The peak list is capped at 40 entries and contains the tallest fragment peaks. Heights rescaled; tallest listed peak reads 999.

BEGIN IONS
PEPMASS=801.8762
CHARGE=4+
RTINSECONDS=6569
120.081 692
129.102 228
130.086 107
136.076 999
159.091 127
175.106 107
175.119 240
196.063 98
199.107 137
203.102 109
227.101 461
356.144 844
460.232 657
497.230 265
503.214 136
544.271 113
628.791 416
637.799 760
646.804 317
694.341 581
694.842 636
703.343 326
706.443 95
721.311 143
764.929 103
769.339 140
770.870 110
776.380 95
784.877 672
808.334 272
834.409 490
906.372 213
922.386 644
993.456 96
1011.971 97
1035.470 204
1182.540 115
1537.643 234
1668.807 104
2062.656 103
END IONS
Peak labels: [(175.119, "y1 +R"), (460.232, "y4 +PGM"), (721.311, "y6 +C(cam)T"), (808.334, "y7 +S"), (922.386, "y8 +N"), (1035.470, "y9 +L"), (1182.540, "y10 +F"), (769.339, "y13++ +PEE"), (993.456, "b8"), (497.230, "b8++"), (646.804, "b11++ +PTT"), (703.343, "b12++ +L"), (784.877, "b13++ +Y"), (834.409, "b14++ +V"), (1011.971, "b17++ +PEE"), (637.799, "b11-H2O++"), (694.341, "b12-H2O++"), (175.106, "internal-TT-CO"), (199.107, "internal-PT"), (203.102, "internal-TT"), (227.101, "internal-PE"), (356.144, "internal-PEE"), (503.214, "internal-PEEF"), (120.081, "immonium F"), (136.076, "immonium Y"), (694.842, "b12-H2O++ iso1")]
Rank 1: RPDHPEFNPTTLYVPEEFLNSC(cam)TPGMR [probable]
Mods: carbamidomethylation on C22; Molecular formula: C141H210N38O44S2; Error: -1.5 ppm; Intensity explained: 83%; Bonds covered: 12 of 26; From protein: DNA mismatch repair protein Msh6 (Msh6, P54276); Order not shown by the fragments: R1-N8, P9-T11, P15-E17, C22-T23, P24-M26

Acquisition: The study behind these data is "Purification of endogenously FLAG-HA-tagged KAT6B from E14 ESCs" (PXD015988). Sample species: Mus musculus. Experimental condition: strain: E14 embryonic stem cells; material: nuclear extract; genotype: endogenous N-terminal FLAG-HA-tagged Kat6b; treatment: FLAG affinity purification, bait KAT6B; extract: anti-FLAG pull-down eluate, in-gel trypsin digest. The proteins were cleaved with trypsin. Spectra were acquired by HCD fragmentation; the instrument was Orbitrap Fusion Lumos.